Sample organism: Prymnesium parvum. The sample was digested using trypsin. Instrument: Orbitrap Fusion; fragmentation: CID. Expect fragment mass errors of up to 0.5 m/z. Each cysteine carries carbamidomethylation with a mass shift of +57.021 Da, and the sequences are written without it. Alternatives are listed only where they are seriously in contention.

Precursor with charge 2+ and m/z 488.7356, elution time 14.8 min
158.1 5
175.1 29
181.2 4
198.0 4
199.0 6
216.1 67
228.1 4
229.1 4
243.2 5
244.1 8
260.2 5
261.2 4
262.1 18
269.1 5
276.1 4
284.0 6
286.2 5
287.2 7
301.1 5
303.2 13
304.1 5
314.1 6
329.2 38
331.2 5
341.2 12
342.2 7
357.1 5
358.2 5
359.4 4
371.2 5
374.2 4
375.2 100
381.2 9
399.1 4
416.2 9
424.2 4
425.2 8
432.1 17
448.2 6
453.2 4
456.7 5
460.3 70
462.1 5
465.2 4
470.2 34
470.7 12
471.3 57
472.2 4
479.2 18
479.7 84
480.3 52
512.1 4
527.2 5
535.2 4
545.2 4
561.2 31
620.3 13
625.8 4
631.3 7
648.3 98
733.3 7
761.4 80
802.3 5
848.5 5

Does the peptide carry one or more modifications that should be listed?
No reportable modification.

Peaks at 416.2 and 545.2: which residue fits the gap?
Measured gap 129.0 versus residue mass 129.0: a match to glutamate (E).

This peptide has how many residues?
8 residues in total.

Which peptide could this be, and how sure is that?
TNLSEEQR (prob. 99%)

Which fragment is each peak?
ion	m/z
y1-17	158.1
y1	175.1
b2-18	198.0
b2-17	199.0
b2	216.1
y2-17	286.2
a3	301.1
y2	303.2
b3	329.2
y6^2	381.2
b4-17	399.1
b4	416.2
y3	432.1
precursor-18^2	479.7
b5-18	527.2
b5	545.2
y4	561.2
y5-17	631.3
y5	648.3
y6	761.4
b7	802.3

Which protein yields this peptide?
Malic enzyme (AB1Y20_021326, A0AB34JLQ1), residues 398 to 405.